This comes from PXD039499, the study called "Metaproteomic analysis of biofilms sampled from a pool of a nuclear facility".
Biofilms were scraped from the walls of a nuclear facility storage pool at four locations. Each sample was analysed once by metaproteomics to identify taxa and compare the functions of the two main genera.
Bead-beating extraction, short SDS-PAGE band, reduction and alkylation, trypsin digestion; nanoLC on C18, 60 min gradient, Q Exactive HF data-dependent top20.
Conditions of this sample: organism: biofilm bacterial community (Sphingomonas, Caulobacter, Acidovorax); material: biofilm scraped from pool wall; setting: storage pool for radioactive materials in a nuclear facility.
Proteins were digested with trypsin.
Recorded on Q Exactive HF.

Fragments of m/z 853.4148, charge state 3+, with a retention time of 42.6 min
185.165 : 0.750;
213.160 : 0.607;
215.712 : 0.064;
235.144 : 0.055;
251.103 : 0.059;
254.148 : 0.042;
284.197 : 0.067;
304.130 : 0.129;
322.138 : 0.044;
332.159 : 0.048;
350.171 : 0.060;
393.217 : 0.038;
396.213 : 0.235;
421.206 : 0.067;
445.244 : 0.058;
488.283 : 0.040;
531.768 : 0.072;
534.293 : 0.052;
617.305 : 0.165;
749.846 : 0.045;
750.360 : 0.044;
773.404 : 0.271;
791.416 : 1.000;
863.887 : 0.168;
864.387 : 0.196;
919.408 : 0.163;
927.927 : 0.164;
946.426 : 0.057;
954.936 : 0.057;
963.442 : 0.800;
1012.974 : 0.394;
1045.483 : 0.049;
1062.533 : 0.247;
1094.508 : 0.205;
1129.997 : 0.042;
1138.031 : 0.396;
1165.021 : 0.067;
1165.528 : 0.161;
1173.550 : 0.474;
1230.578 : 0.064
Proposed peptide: VLASYVAQNNGYTDVGDPTFRDR (prob. 90%)
Chemical formula: C111H168N32O38 | Monoisotopic mass: 2557.2197 Da | Mass error: +1.1 ppm | Order not shown by the fragments: V1-L2, G11-D14, V15-D17, P18-R23
Identified fragments:
y6	791.416
y17^2	963.442
a2	185.165
b2	213.160
y21^2	1173.550
y20^2	1138.031
y18^2	1012.974
y6-H2O	773.404
y9	1062.533
y6^2	396.213
y19^2	1094.508
y15^2 isotope	864.387
y15^2	863.887
internal-PTFRD	617.305
y16^2	927.927
y16-NH3^2	919.408
y21-NH3^2 isotope	1165.528
internal-ASY-H2O	304.130
y9^2	531.768
b3	284.197
y21-NH3^2	1165.021
internal-ASYV	421.206
internal-SYV	350.171
internal-SY	251.103
y17-NH3^2	954.936
b5	534.293
internal-SYV-H2O	332.159
y13^2	749.846
internal-ASY	322.138